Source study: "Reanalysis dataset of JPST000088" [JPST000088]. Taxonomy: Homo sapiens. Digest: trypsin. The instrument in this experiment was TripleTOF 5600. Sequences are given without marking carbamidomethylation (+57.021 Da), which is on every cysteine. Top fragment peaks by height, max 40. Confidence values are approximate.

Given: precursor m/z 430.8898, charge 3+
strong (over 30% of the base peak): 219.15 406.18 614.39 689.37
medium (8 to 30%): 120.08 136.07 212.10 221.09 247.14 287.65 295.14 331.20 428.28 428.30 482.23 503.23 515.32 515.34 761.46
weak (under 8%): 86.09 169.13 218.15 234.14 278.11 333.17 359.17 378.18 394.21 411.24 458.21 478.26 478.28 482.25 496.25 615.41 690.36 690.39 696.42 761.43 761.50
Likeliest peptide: YGGQPVPNFPSK
Probability correct: 99%
Alternative assignments: none close
Formula: C60H87N15O17
Calculated mass: 1289.6404 Da
Precursor error: +5.5 ppm
Matched intensity: 39%
Bond coverage: 8 of 11
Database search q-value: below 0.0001
Source protein: Filamin-A (FLNA, P21333)
Residues: 1235-1246
Species: Homo sapiens
Measured neutral mass: 1289.648 Da
Marked peaks:
b2: 221.09
y2: 234.14
b3: 278.11
y5-H2O^2: 287.65
y3: 331.20
internal PNF: 359.17
a4: 378.18
b4: 406.18
y4: 478.26
b5: 503.23
y6: 689.37